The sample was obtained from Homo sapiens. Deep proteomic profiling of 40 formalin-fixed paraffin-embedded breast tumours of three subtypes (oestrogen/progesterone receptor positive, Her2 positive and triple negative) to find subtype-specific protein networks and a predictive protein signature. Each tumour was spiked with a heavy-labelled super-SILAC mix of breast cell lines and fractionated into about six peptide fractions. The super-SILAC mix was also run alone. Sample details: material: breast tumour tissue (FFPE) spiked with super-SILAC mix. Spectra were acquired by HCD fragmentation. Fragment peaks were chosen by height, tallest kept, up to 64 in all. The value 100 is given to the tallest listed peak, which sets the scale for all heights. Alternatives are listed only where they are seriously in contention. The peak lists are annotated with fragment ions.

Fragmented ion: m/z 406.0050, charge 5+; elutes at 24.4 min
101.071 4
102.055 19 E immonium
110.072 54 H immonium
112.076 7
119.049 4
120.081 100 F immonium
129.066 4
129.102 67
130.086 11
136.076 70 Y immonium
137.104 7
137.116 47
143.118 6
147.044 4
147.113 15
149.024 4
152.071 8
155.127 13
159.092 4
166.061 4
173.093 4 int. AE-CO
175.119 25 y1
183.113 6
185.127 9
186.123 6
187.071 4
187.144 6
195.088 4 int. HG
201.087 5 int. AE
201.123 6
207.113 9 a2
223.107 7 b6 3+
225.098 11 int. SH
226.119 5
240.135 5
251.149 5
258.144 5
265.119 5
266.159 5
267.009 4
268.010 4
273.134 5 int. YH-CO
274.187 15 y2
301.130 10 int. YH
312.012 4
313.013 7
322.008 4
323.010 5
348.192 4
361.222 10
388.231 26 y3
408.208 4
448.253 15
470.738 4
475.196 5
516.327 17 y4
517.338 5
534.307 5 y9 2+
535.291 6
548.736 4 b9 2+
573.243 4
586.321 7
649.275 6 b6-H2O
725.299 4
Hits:
* FSHGTHEYHAETIKNVR, probability 0.90
Mods: none | Formula: C89H132N28O27 | Calculated monoisotopic mass: 2024.9817 Da | Intensity explained: 52% | Bond coverage: 7 of 16 | From protein: Pyruvate kinase PKM (PKM, P14618) | Residues: 76-92 | Precursor neutral mass: 2024.989 Da | Order not fixed by the main ion series: F1-H6, E7-Y8, A10-I13